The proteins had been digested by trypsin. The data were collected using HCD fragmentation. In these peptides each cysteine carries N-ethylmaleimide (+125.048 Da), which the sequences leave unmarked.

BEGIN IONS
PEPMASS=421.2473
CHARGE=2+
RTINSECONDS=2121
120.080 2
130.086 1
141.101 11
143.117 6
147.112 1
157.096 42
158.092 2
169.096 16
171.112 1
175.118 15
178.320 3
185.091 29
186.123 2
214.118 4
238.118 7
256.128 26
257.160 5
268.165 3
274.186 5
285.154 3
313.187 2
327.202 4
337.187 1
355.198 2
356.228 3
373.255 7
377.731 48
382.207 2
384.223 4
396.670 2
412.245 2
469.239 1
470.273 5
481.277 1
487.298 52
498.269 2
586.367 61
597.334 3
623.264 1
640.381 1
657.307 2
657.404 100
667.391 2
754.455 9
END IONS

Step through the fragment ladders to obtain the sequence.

The precursor ion (m/z 421.2473, charge 2+) has a neutral mass of 840.480 Da.

The y series goes from the C-terminus, and its starting value is water plus a proton (19.018):
y1 175.118: +156.100 = R
y2 274.186: +99.068 = V
y3 373.255: +99.069 = V
y4 487.298: +114.043 = N
y5 586.367: +99.069 = V
y6 657.404: +71.037 = A
y7 754.455: +97.051 = P
MH+ exceeds the last y ion by 87.03, corresponding to S

For the b series, read from the N-terminus and start from a proton (1.007):
b2 185.091: +184.084 = perhaps P + S (order unknown)
b3 256.128: +71.037 = A
b4 355.198: +99.070 = V
b5 469.239: +114.041 = N
(MH+ - H2O) less the final b ion: 354.24 = a gap, left open

The match is SPAVNVVR (calculated mass 840.482 Da).

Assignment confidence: 0.99
Fragment ions: {"int PA-CO": 141.10, "int AV-CO": 143.12, "a2": 157.10, "y1-NH3": 158.09, "int PA": 169.10, "int AV": 171.11, "y1": 175.12, "b2": 185.09, "int VN-CO": 186.12, "int VN": 214.12, "b3-H2O": 238.12, "b3": 256.13, "y2-NH3": 257.16, "int PAV": 268.17, "y2": 274.19, "int AVN": 285.15, "int VNV": 313.19, "a4": 327.20, "b4-H2O": 337.19, "b4": 355.20, "y3-NH3": 356.23, "y3": 373.26, "y7++": 377.73, "int PAVN": 382.21, "int AVNV": 384.22, "precursor-H2O++": 412.25, "b5": 469.24, "y4-NH3": 470.27, "int PAVNV": 481.28, "y4": 487.30, "y5": 586.37, "y6-NH3": 640.38, "y6": 657.40, "y7": 754.46}